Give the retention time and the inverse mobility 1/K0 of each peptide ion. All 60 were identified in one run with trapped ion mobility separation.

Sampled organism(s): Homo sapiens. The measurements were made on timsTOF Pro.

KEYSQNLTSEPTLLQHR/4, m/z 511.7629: 40.4 min, 1/K0 0.816
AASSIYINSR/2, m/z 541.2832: 29.8 min, 1/K0 0.866
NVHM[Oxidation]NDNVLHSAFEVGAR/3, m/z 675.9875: 43.6 min, 1/K0 0.880
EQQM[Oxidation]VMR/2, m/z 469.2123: 10.0 min, 1/K0 0.823
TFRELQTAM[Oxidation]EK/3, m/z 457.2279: 38.4 min, 1/K0 0.775
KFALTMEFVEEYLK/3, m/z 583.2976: 89.4 min, 1/K0 0.865
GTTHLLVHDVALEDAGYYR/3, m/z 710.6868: 54.6 min, 1/K0 0.933
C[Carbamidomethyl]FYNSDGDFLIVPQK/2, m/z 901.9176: 73.5 min, 1/K0 1.112
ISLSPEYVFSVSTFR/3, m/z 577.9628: 89.5 min, 1/K0 0.876
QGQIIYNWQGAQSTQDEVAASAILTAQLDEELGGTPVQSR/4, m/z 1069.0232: 102.2 min, 1/K0 1.194
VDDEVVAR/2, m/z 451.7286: 24.0 min, 1/K0 0.786
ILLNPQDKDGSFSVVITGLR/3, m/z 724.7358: 78.0 min, 1/K0 1.036
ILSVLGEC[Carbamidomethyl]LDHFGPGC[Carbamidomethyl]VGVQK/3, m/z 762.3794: 77.3 min, 1/K0 0.945
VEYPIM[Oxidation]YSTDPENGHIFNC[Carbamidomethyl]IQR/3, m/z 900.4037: 65.3 min, 1/K0 1.000
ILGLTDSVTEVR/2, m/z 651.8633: 62.5 min, 1/K0 0.993
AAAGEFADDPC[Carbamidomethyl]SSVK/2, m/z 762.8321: 37.3 min, 1/K0 1.008
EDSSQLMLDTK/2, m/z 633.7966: 40.5 min, 1/K0 0.930
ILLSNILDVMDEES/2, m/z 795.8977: 106.6 min, 1/K0 1.046
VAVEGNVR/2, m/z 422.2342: 19.9 min, 1/K0 0.780
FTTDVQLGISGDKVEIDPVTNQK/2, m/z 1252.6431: 69.0 min, 1/K0 1.322
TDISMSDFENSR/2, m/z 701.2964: 49.8 min, 1/K0 0.978
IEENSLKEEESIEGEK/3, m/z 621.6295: 36.4 min, 1/K0 0.878
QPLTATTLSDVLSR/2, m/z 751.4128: 69.5 min, 1/K0 1.050
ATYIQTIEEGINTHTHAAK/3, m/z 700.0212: 55.4 min, 1/K0 0.949
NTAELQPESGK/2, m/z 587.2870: 20.3 min, 1/K0 0.874
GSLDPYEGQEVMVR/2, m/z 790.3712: 53.6 min, 1/K0 1.034
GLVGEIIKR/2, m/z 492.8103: 40.2 min, 1/K0 0.869
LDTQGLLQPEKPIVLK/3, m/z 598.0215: 63.7 min, 1/K0 0.933
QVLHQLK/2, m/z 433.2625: 14.8 min, 1/K0 0.827
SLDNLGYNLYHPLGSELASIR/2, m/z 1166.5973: 82.9 min, 1/K0 1.260
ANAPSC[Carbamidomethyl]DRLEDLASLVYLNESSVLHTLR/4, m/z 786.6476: 99.2 min, 1/K0 0.988
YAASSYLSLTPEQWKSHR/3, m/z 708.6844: 54.2 min, 1/K0 0.938
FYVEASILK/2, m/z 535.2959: 60.9 min, 1/K0 0.886
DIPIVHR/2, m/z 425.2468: 32.8 min, 1/K0 0.787
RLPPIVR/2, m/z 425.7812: 28.5 min, 1/K0 0.850
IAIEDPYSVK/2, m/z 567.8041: 50.3 min, 1/K0 0.907
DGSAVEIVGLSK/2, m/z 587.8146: 54.4 min, 1/K0 0.902
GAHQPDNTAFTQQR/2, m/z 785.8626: 21.7 min, 1/K0 1.007
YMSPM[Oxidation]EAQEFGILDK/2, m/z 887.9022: 64.5 min, 1/K0 1.112
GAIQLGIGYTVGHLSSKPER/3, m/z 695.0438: 55.8 min, 1/K0 0.989
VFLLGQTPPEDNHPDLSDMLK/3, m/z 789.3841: 81.4 min, 1/K0 0.945
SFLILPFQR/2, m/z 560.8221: 83.6 min, 1/K0 0.881
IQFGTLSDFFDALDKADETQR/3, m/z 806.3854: 100.2 min, 1/K0 0.949
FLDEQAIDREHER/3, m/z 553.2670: 33.1 min, 1/K0 0.831
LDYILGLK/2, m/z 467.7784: 64.1 min, 1/K0 0.838
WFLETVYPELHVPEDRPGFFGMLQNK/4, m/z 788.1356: 97.4 min, 1/K0 0.962
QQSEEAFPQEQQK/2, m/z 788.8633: 26.7 min, 1/K0 1.006
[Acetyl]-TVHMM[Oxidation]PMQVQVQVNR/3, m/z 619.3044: 52.1 min, 1/K0 0.847
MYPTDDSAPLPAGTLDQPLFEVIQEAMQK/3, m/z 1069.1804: 110.0 min, 1/K0 1.121
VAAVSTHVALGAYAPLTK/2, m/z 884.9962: 55.9 min, 1/K0 1.213
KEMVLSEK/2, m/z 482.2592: 16.0 min, 1/K0 0.828
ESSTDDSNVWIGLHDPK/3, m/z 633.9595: 50.7 min, 1/K0 0.919
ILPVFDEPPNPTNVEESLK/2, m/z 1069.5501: 82.3 min, 1/K0 1.205
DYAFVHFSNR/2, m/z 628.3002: 50.4 min, 1/K0 0.965
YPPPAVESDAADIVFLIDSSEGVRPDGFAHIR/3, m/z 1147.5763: 100.2 min, 1/K0 1.264
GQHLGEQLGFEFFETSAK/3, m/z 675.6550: 72.9 min, 1/K0 0.880
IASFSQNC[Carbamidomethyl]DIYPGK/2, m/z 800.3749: 48.4 min, 1/K0 1.032
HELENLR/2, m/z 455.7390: 18.8 min, 1/K0 0.833
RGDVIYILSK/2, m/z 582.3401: 46.5 min, 1/K0 0.910
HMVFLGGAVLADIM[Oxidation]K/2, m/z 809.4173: 74.4 min, 1/K0 1.070